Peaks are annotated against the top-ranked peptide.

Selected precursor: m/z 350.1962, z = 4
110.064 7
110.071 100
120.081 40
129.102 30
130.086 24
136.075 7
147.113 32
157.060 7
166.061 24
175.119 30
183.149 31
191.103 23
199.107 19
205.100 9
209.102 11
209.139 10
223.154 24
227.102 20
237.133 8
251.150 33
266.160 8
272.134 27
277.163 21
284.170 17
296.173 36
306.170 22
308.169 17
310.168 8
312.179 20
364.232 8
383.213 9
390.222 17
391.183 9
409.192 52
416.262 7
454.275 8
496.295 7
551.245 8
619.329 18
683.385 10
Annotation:
  147.113 y1
  454.275 y4
  390.222 y7++
  272.134 b2
  409.192 b3
  205.100 b3++
  619.329 b5
  310.168 b5++
  129.102 y1-H2O
  130.086 y1-NH3
  391.183 b3-H2O
  308.169 int. VAH
  110.071 H immonium
Leading candidate: RDHPLPEVAHVK
ID confidence: 85%
Not ruled out: none
Precursor error: -1.3 ppm | Bond coverage: 5 of 11 | Neutral mass: 1396.756 Da | Order taken from the database: R1-D2, P4-L5, P6-V8, A9-V11

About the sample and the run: Source organism: Homo sapiens. Sample details: material: tumor tissue; clinical group: papillary craniopharyngioma. Proteolytic enzyme: trypsin. The fragmentation method was HCD, and the measurements were made on Q Exactive Plus.